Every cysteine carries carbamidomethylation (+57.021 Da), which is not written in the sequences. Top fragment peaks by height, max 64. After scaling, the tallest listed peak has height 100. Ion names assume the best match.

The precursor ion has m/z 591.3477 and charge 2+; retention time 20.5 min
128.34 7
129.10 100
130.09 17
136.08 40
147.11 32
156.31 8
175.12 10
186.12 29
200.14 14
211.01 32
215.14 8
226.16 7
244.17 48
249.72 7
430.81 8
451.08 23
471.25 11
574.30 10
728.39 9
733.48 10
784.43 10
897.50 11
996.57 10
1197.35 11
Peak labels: 147.11 [y1], 244.17 [y2], 784.43 [y7], 897.50 [y8], 996.57 [y9], 186.12 [b2], 728.39 [b7], 129.10 [y1-H2O], 130.09 [y1-NH3], 226.16 [y2-H2O]
Candidates:
  GKVLSNEPIPK, probability 99%
PTMs: none | Calculated monoisotopic mass: 1180.6816 Da | Intensity explained: 58% | Observed mass: 1180.681 Da | Residues whose order the peaks leave open: G1-K2, S5-E7, P8-I9

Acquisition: Sample details: organism: Plasmodium falciparum. Proteolysis was carried out with trypsin. Fragmentation type: HCD.